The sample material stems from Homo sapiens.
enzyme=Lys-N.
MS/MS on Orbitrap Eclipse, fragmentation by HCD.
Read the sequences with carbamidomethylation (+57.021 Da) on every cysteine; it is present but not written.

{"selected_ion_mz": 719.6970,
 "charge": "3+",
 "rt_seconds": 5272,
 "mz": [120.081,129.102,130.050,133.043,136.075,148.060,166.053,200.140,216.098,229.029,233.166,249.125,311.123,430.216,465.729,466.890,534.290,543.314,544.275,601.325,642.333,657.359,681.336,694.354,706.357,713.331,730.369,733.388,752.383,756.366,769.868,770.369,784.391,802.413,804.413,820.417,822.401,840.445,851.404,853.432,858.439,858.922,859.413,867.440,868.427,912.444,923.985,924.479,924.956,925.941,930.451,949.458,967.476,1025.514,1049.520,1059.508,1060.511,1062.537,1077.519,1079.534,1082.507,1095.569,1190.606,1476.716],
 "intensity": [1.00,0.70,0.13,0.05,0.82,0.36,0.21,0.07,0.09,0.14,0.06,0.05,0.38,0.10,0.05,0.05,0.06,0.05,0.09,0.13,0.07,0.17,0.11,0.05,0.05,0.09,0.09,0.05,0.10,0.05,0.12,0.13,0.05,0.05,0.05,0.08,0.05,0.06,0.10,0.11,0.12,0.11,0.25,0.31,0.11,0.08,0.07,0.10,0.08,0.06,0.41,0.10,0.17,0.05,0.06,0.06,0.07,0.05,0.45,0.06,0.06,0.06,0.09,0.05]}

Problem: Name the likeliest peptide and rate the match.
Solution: KTASNVEEAFINTAKEIYE
Probability correct: 99%

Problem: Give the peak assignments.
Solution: imm F (120.08); y1-H2O (130.05); imm Y (136.08); y1 (148.06); AK internal (200.14); NT internal (216.10); y2 (311.12); b8++ (430.22); b9++ (465.73); KEIY internal (534.29); b6 (601.33); y5 (681.34); b13-H2O++ (694.35); b7 (730.37); y6 (752.38); y13-H2O++ (769.87); y13-NH3++ (770.37); y7 (853.43); b16-H2O++ (858.44); b16-NH3++ (858.92); b8 (859.41); b16++ (867.44); b9-H2O (912.44); b17++ (923.99); b17++ isotope (924.48); b9 (930.45); y8-H2O (949.46); y8 (967.48); a10 (1049.52); b10-H2O (1059.51); b10-NH3 (1060.51); y9-H2O (1062.54); b10 (1077.52); b11 (1190.61); b14 (1476.72)

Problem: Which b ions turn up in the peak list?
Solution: b6, b7, b8, b9, b10, b11, b14, b16 and b17.

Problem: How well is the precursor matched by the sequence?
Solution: +2.5 ppm, based on a calculated m/z of 719.6952.

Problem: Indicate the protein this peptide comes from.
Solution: Ras-related protein Rab-2A (RAB2A, P61019), residues 151 to 169.